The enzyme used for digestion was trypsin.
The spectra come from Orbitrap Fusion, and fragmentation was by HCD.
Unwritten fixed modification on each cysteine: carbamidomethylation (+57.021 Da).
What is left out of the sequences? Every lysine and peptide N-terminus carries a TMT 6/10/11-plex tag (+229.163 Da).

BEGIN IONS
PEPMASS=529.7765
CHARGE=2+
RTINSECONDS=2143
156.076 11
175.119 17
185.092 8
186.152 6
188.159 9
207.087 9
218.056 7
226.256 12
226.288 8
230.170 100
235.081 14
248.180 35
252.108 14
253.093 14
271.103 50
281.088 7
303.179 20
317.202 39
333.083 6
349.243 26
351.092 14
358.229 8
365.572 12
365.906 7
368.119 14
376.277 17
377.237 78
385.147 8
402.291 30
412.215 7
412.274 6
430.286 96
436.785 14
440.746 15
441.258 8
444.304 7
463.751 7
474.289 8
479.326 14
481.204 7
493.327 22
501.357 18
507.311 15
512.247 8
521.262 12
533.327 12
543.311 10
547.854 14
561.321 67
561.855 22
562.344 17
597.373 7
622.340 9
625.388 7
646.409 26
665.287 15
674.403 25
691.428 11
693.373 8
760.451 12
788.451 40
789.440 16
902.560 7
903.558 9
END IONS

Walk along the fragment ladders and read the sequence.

Precursor m/z = 529.7765, charge = 2+, neutral mass = 1057.538 Da.

The b series is read from the N-terminus and starts from a proton (1.007):
b1 377.237: +376.230 = F with the terminal +229.16
b2 474.289: +97.052 = P
b3 561.321: +87.032 = S
b4 674.403: +113.082 = L/I
b5 788.451: +114.048 = N
The last b ion falls 252.08 short of MH+ minus water, which corresponds to tentatively D + H, order unknown

Sequence with mass gaps: FPSLN[252.08 Da]. L stands for leucine or isoleucine, which have the same mass.

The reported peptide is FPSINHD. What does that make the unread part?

252.08 Da is HD, whose residues add up to 252.086.
Calculated mass 1057.540 Da; observed 1057.538 Da.

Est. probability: 90%
Labelled peaks: tag ion at 230.170 | y2-H2O at 253.093 | y2 at 271.103 | a1 at 349.243 | y3-NH3 at 368.119 | b1 at 377.237 | y3 at 385.147 | internal PSIN at 412.215 | b2 at 474.289 | y4-NH3 at 481.204 | precursor-NH3²⁺ at 521.262 | a3 at 533.327 | b3-H2O at 543.311 | b3 at 561.321 | a4 at 646.409 | y6-NH3 at 665.287 | b4 at 674.403 | a5 at 760.451 | b5 at 788.451